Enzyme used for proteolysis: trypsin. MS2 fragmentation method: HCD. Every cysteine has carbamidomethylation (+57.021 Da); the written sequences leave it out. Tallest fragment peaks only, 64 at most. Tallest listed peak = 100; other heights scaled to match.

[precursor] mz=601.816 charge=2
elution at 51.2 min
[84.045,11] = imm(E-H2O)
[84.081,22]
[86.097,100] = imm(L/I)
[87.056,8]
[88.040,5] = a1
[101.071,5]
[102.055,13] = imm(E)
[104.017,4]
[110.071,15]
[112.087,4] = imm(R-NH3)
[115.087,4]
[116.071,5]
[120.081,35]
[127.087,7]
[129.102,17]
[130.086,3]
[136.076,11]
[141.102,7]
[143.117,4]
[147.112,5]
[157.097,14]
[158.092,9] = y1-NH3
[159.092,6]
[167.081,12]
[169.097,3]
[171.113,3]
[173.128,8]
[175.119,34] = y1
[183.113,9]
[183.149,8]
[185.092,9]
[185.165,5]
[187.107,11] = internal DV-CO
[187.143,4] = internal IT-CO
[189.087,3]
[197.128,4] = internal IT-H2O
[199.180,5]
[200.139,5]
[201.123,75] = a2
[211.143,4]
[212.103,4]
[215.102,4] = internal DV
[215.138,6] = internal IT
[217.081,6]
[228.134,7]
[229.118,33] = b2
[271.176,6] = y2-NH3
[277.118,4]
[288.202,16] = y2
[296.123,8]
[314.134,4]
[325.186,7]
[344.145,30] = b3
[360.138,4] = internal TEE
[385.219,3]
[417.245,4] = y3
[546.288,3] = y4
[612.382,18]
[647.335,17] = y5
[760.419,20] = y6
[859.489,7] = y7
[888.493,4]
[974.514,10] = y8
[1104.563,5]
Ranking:
  DLDVITEELR, probability 0.99
Chemical formula: C51H87N13O20
Monoisotopic mass: 1201.6190 Da
Share of listed intensity explained: 58%
Bond coverage: 8 of 9
Measured neutral mass: 1201.617 Da